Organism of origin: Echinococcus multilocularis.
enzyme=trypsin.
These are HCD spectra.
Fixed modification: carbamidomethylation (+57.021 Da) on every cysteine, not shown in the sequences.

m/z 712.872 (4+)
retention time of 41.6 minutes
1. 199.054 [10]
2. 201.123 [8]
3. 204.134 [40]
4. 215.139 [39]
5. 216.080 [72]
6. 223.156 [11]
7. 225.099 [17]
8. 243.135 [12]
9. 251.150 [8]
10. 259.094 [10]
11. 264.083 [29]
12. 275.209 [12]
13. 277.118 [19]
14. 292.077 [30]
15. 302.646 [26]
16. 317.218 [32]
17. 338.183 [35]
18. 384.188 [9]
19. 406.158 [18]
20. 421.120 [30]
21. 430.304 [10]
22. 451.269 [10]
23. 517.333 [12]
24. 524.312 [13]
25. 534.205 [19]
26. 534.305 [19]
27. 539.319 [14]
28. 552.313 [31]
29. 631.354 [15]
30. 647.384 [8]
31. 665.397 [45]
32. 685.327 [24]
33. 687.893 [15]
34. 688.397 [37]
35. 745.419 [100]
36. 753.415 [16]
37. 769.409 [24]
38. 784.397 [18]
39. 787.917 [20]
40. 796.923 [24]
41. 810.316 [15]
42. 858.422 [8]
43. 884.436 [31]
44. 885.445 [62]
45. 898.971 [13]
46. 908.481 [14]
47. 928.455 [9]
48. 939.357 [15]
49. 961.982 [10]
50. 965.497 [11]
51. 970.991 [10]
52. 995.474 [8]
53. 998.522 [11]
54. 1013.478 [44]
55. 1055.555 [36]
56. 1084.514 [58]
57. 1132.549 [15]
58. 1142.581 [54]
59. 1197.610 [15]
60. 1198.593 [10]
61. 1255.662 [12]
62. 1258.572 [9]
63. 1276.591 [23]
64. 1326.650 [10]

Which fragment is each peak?
204.134,y(2)
317.218,y(3)
430.304,y(4)
517.333,y(5)
688.397,y(7)
745.419,y(8)
908.481,y(9)
965.497,y(10)
215.139,b(2)
552.313,b(5)
665.397,b(6)
631.354,b(11)(2+)
687.893,b(12)(2+)
753.415,b(13)(2+)
796.923,b(14)(2+)
898.971,b(16)(2+)
970.991,b(18)(2+)
534.305,b(5)-18
647.384,b(6)-18
787.917,b(14)-18(2+)
961.982,b(18)-18(2+)
338.183,internal ISH

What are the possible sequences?
TIISHIPDDRLIMSFGSGYGGNSLLGK
P(correct): 99%

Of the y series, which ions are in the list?
y2, y3, y4, y5, y7, y8, y9 and y10.